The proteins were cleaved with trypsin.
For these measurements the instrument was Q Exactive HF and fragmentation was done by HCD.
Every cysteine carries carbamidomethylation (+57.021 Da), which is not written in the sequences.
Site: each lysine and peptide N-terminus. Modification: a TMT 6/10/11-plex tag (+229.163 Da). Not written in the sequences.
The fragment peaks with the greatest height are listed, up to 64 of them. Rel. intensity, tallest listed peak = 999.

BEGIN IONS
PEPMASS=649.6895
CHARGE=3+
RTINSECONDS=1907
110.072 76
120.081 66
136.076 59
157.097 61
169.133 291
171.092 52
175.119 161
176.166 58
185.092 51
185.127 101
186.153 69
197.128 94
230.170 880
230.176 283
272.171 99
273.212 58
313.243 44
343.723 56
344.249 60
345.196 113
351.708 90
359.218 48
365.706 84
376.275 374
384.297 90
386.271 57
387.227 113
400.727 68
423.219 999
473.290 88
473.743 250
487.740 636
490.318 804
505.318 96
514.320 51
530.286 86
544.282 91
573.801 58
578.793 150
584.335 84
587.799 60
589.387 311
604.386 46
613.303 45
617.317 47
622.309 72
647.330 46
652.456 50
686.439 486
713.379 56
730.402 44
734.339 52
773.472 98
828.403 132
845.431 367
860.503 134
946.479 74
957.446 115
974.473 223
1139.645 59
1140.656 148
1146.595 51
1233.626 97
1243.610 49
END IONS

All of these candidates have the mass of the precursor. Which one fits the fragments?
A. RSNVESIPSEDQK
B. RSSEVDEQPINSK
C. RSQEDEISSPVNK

C, peptide RSQEDEISSPVNK. The b and y ions that match come to 2 for A, 3 for B and 16 for C.

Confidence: confident
Fragment assignments: {"internal SP-CO": 157.10, "internal PV-CO": 169.13, "internal SP": 185.09, "internal PV": 197.13, "intact tag": 230.17, "y4++": 343.72, "b4++": 365.71, "y1": 376.28, "b1": 386.27, "b5++": 423.22, "y2-NH3": 473.29, "b6++": 487.74, "y2": 490.32, "b7++": 544.28, "b8-H2O++": 578.79, "b3-NH3": 584.34, "b8++": 587.80, "y3": 589.39, "b9-H2O++": 622.31, "y4": 686.44, "b4-NH3": 713.38, "b4": 730.40, "y5": 773.47, "b5-NH3": 828.40, "b5": 845.43, "y6": 860.50, "a6": 946.48, "b6-NH3": 957.45, "b6": 974.47, "b9-H2O": 1243.61}